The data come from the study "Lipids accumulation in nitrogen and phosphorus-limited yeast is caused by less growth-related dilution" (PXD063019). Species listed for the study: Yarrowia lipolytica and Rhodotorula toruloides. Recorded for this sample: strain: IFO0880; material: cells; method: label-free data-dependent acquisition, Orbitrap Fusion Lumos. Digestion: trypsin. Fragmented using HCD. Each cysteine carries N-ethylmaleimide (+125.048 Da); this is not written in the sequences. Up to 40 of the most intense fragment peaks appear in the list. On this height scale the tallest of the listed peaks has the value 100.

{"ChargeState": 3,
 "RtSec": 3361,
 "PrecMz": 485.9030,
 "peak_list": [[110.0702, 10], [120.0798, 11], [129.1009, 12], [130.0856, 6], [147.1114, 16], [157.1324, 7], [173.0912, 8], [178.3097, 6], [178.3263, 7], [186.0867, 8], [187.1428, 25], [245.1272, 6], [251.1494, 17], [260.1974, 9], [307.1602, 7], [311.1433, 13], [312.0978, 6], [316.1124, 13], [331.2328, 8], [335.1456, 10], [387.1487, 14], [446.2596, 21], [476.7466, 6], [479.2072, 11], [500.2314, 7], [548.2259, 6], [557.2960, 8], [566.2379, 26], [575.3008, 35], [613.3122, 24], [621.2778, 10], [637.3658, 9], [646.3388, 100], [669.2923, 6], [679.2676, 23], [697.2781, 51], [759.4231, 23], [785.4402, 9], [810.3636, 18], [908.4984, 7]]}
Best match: LHCSMLAEDAIK
ID confidence: very high
Modifications: only the fixed ones | Formula: C62H102N16O20S2 | Theoretical neutral mass: 1454.6898 Da | Error: -1.8 ppm | Bonds covered: 10 of 11 | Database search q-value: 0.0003 | Neutral mass: 1454.687 Da
Annotation:
110.0702	immonium H
129.1009	y1-H2O+
130.0856	y1-NH3+
147.1114	y1+
251.1494	b2+
260.1974	y2+
316.1124	int(AED)
331.2328	y3+
387.1487	int(AEDA)
446.2596	y4+
479.2072	b3+
548.2259	b4-H2O+
557.2960	y5-H2O+
566.2379	b4+
575.3008	y5+
646.3388	y6+
679.2676	b5-H2O+
697.2781	b5+
759.4231	y7+
810.3636	b6+